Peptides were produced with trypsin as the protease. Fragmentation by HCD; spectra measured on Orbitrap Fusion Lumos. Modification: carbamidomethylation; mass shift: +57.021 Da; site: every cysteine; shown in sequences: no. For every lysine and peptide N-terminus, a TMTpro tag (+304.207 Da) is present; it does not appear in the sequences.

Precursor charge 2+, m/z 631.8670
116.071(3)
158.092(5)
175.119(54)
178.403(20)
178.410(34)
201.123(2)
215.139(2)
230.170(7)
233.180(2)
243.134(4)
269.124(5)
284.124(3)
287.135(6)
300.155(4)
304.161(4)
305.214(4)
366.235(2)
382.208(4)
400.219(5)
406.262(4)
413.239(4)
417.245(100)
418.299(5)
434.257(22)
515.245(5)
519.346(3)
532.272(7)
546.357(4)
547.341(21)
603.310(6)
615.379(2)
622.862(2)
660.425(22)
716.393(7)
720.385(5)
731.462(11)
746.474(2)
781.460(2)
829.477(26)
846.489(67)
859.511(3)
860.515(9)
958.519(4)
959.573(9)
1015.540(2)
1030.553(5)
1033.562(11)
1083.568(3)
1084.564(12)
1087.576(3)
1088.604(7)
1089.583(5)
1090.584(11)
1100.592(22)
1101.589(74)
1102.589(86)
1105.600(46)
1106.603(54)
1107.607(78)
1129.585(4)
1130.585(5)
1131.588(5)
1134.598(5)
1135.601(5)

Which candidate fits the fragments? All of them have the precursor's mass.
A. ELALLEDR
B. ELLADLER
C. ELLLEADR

Answer: B
Ion types: b and y; matched: 8 for A, 13 for B and 8 for C.

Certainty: 99%
Ions assigned: 158.092 (y1-NH3) | 175.119 (y1) | 215.139 (internal LE-CO) | 243.134 (internal LE) | 287.135 (y2-NH3) | 300.155 (internal LAD) | 304.161 (y2) | 305.214 (tag ion) | 400.219 (y3-NH3) | 406.262 (a1) | 413.239 (internal LLAD) | 417.245 (y3) | 434.257 (b1) | 515.245 (y4-NH3) | 519.346 (a2) | 532.272 (y4) | 547.341 (b2) | 603.310 (y5) | 622.862 (p-H2O++) | 660.425 (b3) | 716.393 (y6) | 731.462 (b4) | 829.477 (y7) | 846.489 (b5) | 959.573 (b6)